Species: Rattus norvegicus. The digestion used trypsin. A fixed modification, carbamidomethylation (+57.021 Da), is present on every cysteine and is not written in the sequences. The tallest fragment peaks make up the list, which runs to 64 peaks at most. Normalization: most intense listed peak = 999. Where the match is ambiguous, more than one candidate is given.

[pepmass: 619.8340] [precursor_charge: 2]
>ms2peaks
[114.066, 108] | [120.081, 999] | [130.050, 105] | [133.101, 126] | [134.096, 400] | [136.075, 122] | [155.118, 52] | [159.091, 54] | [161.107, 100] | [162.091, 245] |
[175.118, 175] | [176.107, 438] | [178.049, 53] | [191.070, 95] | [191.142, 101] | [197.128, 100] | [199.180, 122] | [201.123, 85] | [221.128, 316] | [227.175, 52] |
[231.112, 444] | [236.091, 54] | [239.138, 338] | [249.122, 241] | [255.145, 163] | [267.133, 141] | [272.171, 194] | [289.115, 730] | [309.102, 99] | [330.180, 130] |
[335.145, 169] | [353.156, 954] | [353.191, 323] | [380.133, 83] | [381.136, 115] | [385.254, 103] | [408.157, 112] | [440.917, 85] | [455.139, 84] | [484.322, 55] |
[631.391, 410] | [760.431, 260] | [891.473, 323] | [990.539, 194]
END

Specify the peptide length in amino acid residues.
Its length is 10 residues.

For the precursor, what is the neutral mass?
That works out to 1237.653 Da: (m/z − 1.00728) × 2.

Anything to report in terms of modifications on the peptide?
Nope.

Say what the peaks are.
* 175.118 = y1
* 272.171 = y2
* 385.254 = y3
* 484.322 = y4
* 631.391 = y5
* 760.431 = y6
* 891.473 = y7
* 990.539 = y8
* 249.122 = b2
* 255.145 = y2-NH3
* 231.112 = b2-H2O
* 330.180 = b3-H2O
* 221.128 = a2
* 201.123 = int TV
* 408.157 = int MEF
* 120.081 = immonium F

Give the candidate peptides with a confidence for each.
FTVMEFVLPR [99%]

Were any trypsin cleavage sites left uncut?
No missed sites.

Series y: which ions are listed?
y1, y2, y3, y4, y5, y6, y7 and y8.

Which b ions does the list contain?
b2.